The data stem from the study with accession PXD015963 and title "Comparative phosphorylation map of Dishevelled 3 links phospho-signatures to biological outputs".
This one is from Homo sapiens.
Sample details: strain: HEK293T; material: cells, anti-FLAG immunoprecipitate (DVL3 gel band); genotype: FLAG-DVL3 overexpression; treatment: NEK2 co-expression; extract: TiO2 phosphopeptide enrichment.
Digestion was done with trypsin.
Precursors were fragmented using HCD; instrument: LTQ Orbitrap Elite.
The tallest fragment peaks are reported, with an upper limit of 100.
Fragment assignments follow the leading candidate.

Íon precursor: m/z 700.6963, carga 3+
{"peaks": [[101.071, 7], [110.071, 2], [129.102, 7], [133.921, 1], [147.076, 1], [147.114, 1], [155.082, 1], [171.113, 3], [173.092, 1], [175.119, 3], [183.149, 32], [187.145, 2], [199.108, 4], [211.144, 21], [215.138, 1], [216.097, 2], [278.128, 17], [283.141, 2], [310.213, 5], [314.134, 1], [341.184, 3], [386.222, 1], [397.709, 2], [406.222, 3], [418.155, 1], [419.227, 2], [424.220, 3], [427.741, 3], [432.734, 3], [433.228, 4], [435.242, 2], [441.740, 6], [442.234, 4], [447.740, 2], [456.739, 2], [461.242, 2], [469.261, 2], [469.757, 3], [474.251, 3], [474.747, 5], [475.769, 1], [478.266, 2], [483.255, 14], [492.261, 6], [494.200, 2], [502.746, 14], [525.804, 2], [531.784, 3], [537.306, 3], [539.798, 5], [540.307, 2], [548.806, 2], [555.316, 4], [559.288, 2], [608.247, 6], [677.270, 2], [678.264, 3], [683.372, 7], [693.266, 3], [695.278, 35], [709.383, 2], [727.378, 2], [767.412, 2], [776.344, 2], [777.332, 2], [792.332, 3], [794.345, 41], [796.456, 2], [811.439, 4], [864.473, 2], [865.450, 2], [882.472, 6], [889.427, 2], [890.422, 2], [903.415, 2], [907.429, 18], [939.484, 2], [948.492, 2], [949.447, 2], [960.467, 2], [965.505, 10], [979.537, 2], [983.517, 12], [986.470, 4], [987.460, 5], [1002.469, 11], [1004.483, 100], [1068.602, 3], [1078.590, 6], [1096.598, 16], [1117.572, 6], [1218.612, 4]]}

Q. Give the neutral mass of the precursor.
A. Neutral mass: 2099.067 Da; formula: (m/z − 1.00728) × 3.

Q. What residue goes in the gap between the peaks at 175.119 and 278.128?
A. gap=103.009; residue=cysteine (C); residue mass=103.009

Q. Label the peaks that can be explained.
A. 175.119 y1+ +R | 278.128 y2+ +C | 494.200 y4+ +TD | 608.247 y5+ +N | 695.278 y6+ +S | 794.345 y7+ +V | 907.429 y8+ +I | 1004.483 y9+ +P | 502.746 y9++ | 1117.572 y10+ +L | 559.288 y10++ | 1218.612 y11+ +T | 199.108 b2+ +TP | 314.134 b3+ +D | 442.234 b4+ +K | 555.316 b5+ +L | 683.372 b6+ +Q | 811.439 b7+ +Q | 406.222 b7++ | 882.472 b8+ +A | 441.740 b8++ | 983.517 b9+ +T | 492.261 b9++ | 1096.598 b10+ +L | 548.806 b10++ | 677.270 y6-H2O+ | 678.264 y6-NH3+ | 776.344 y7-H2O+ | 777.332 y7-NH3+ | 889.427 y8-H2O+ | 986.470 y9-H2O+ | 987.460 y9-NH3+ | 424.220 b4-H2O+ | 537.306 b5-H2O+ | 397.709 b7-NH3++ | 864.473 b8-H2O+ | 865.450 b8-NH3+ | 432.734 b8-H2O++ | 433.228 b8-NH3++ | 965.505 b9-H2O+ | 483.255 b9-H2O++ | 1078.590 b10-H2O+ | 539.798 b10-H2O++ | 171.113 a2+ | 1068.602 a10+ | 155.082 internal AT-H2O | 173.092 internal AT | 183.149 internal LP-CO | 187.145 internal TL-CO | 211.144 internal LP | 215.138 internal TL | 216.097 internal NT | 310.213 internal PIV | 341.184 internal PDK | 418.155 internal SNTD | 101.071 imm Q

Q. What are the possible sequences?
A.
#1 TPDKLQQATLPIVSNTDCR - 99%